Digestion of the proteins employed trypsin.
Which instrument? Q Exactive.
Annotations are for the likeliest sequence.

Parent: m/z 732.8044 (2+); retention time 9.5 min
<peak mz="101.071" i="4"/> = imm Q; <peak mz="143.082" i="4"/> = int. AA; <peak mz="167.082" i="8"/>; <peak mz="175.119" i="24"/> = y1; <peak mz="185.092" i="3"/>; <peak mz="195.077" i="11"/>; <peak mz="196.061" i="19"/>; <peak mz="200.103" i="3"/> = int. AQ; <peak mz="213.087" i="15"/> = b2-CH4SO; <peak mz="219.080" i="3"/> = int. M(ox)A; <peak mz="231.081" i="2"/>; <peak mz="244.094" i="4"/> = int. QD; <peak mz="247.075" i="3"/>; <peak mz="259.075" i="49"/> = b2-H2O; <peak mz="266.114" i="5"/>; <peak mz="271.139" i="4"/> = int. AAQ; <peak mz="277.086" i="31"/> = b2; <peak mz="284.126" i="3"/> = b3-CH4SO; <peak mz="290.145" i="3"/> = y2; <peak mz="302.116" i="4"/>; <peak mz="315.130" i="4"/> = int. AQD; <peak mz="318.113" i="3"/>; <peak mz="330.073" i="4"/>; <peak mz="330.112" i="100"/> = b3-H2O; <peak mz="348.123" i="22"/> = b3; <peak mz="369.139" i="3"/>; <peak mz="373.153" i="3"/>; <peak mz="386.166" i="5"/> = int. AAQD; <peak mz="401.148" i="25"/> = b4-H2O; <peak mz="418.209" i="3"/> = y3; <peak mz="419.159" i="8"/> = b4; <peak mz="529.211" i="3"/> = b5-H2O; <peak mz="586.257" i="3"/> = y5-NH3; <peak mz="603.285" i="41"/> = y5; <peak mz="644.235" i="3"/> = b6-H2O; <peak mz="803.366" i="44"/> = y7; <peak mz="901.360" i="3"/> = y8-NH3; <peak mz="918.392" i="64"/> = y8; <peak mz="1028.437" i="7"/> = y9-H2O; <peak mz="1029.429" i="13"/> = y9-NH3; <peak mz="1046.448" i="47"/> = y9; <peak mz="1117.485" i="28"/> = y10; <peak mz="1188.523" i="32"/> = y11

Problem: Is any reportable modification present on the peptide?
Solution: Yes. Present: oxidation on M2.

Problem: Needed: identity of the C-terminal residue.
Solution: Arginine, i.e. R.

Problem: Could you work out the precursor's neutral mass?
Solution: 1463.594 Da [(m/z − 1.00728) × 2].

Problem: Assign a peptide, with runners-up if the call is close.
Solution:
#1 EM(ox)AAQDAEGQQDR	0.99